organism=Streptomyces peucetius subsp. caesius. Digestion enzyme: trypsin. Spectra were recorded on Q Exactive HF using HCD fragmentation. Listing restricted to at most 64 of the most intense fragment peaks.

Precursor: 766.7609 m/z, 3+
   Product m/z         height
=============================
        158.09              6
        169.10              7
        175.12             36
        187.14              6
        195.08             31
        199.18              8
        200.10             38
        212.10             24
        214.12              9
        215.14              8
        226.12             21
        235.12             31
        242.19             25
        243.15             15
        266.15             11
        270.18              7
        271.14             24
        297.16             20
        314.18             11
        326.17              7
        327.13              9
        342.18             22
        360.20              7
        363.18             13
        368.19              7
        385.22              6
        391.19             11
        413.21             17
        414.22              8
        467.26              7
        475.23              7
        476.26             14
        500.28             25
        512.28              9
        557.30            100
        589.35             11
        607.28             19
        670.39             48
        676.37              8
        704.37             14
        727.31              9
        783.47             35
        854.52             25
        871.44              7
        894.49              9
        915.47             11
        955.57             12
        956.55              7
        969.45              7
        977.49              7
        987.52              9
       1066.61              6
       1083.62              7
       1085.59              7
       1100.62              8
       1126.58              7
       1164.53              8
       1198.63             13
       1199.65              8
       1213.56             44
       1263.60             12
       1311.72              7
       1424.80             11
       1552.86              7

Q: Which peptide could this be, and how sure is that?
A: AGAAAAVPHQLIDQTALLGPVER (prob. 99%)

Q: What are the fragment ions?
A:
- y1-17, 158.09
- y1, 175.12
- b3, 200.10
- int AAA, 214.12
- int PH, 235.12
- a4, 243.15
- b4, 271.14
- a5, 314.18
- int PVE, 326.17
- b5, 342.18
- int PHQ, 363.18
- y3-18, 385.22
- b6, 413.21
- int PHQL, 476.26
- y4, 500.28
- b7, 512.28
- y5, 557.30
- int PHQLI, 589.35
- y6, 670.39
- int PHQLID, 704.37
- y7, 783.47
- y8, 854.52
- y9, 955.57
- b11, 987.52
- y10-17, 1066.61
- y10, 1083.62
- y21^2, 1085.59
- b12, 1100.62
- y11, 1198.63
- y12, 1311.72
- y13, 1424.80
- y14, 1552.86

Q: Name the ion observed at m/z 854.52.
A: The peak at m/z 854.52 belongs to y8, i.e. the last 8 residues (ALLGPVER), charge 1+.